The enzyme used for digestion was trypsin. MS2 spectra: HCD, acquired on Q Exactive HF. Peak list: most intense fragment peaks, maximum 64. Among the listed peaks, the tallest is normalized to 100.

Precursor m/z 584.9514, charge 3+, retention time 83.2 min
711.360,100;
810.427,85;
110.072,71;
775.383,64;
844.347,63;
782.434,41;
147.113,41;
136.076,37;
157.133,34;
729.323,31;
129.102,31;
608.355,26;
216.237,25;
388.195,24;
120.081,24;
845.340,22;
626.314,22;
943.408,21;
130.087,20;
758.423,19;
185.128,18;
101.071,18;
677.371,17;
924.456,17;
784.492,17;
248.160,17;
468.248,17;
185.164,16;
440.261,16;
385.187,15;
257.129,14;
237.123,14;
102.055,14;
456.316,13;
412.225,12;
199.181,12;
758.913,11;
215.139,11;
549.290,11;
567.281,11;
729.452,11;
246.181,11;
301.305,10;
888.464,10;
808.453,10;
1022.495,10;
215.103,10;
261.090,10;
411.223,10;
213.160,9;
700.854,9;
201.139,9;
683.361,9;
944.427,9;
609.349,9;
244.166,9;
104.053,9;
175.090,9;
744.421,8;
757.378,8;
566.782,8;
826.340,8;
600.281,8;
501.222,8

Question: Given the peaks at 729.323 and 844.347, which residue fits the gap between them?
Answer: That is a gap of 115.024, so it matches aspartate (D) (residue mass 115.027).

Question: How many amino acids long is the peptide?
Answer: 17 amino acid residues.

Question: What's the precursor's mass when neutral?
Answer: Applying (m/z − 1.00728) × 3 yields 1751.832 Da.

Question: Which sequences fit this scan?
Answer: [Acetyl]-AGRLPACVVDCGTGYTK
How sure: 0.99
Not ruled out: -

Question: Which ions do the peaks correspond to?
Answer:
711.360 → b7+
810.427 → b8+
844.347 → y8+
782.434 → a8+
147.113 → y1+
136.076 → imm(Y)
729.323 → y7+
129.102 → y1-H2O+
608.355 → b6+
626.314 → y6+
130.087 → y1-NH3+
248.160 → y2+
468.248 → y4+
440.261 → b4+
385.187 → int. LPAC
411.223 → y3+
683.361 → a7+
826.340 → y8-H2O+

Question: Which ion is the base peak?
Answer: The ion at m/z 711.360 is b7+, corresponding to the first 7 residues (AGRLPAC), charge 1+.